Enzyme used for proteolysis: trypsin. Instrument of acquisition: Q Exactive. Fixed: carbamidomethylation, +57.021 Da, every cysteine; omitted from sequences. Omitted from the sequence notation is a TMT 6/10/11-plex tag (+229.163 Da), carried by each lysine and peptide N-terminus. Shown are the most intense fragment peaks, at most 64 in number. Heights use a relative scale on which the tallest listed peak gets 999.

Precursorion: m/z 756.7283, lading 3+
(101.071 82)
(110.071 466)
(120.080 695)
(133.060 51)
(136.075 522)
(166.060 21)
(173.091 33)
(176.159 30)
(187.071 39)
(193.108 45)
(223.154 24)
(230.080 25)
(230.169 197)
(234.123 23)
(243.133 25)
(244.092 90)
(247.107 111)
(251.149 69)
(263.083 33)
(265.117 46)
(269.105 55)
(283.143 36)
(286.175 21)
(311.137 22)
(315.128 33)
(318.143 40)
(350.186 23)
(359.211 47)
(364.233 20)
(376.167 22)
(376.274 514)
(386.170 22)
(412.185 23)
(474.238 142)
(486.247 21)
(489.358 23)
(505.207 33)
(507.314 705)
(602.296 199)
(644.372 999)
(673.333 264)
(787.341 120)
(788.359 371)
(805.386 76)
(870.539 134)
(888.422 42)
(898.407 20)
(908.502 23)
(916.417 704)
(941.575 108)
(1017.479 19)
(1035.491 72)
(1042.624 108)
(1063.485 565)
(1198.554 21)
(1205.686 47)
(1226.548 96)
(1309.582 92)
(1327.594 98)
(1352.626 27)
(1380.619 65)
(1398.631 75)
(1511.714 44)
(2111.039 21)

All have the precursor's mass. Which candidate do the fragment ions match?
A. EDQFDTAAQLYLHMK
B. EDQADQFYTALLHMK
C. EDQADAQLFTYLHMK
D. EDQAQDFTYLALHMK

(B)
The counts of b and y ions that match are 7 for A, 18 for B, 9 for C and 13 for D.

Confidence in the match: 99%
Explained peaks: 644.37 (y3+), 507.31 (y2+), 916.42 (b6+), 120.08 (immonium F), 1063.49 (b7+), 136.08 (immonium Y), 376.27 (y1+), 110.07 (immonium H), 788.36 (b5+), 673.33 (b4+), 602.30 (b3+), 230.17 (cleaved tag), 474.24 (b2+), 870.54 (y5+), 247.11 (internal-YT-H2O), 1042.62 (y7+), 941.58 (y6+), 1327.59 (b9+), 1226.55 (b8+), 1309.58 (b9-H2O+), 244.09 (internal-DQ), 101.07 (immonium Q), 1398.63 (b10+), 1035.49 (a7+), 251.15 (internal-LH), 1380.62 (b10-H2O+), 269.11 (internal-HM), 359.21 (b1+), 1205.69 (y8+), 265.12 (internal-YT), 1511.71 (b11+), 888.42 (a6+), 187.07 (internal-AD), 283.14 (internal-FY-CO), 173.09 (internal-TA), 315.13 (internal-DQA), 223.15 (internal-LH-CO), 412.19 (internal-FYT), 311.14 (internal-FY), 1198.55 (a8+), 286.18 (internal-TAL), 364.23 (internal-LLH), 898.41 (b6-H2O+)